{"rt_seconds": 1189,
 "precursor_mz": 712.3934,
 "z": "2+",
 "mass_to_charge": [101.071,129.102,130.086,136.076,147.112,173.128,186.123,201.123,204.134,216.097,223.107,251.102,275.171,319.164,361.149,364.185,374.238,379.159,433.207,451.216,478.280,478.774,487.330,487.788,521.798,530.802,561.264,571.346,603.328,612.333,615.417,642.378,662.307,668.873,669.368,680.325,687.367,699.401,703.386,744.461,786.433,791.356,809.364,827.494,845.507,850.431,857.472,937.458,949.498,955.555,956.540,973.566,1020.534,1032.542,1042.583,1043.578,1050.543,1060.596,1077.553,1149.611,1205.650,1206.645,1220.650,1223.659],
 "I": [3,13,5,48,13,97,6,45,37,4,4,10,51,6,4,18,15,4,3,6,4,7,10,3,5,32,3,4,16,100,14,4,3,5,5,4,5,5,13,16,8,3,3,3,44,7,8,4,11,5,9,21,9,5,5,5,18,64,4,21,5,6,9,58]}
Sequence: SIYSQTEKLVAGK (confidence 99%)
Molecular formula: C63H106N16O21 | Monoisotopic mass: 1422.7718 Da | Mass error: +0.3 ppm | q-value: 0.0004 | Protein: Semenogelin-1 (SEMG1, P04279) | Residues: 373-385 | Organism: Homo sapiens | Order not fixed by the main ion series: none
Assignments:
mz,ion
101.071,imm. Q
129.102,y1-H2O
130.086,y1-NH3
136.076,imm. Y
147.112,y1
173.128,a2
186.123,y2-H2O
201.123,b2
204.134,y2
216.097,internal SQ
223.107,internal YS-CO
251.102,internal YS
275.171,y3
361.149,internal YSQ-H2O
364.185,b3
374.238,y4
379.159,internal YSQ
433.207,b4-H2O
451.216,b4
478.280,y9-H2O++
478.774,y9-NH3++
521.798,y10-H2O++
530.802,y10++
561.264,b5-H2O
603.328,y11-H2O++
612.333,y11++
615.417,y6
662.307,b6-H2O
668.873,y12++
680.325,b6
703.386,precursor-H2O++
744.461,y7
791.356,b7-H2O
809.364,b7
827.494,y8-H2O
845.507,y8
937.458,b8
955.555,y9-H2O
956.540,y9-NH3
973.566,y9
1032.542,b9-H2O
1042.583,y10-H2O
1043.578,y10-NH3
1050.543,b9
1060.596,y10
1149.611,b10
1205.650,y11-H2O
1206.645,y11-H2O M+1
1220.650,b11
1223.659,y11

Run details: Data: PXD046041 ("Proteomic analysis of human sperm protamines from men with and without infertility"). In terms of species, the sample is from Homo sapiens. Recorded for this sample: material: sperm; extract: acid-extracted protamines, gel bands of protamine 1 and 2. Digestion of the proteins employed trypsin. Which instrument? Orbitrap Fusion Lumos.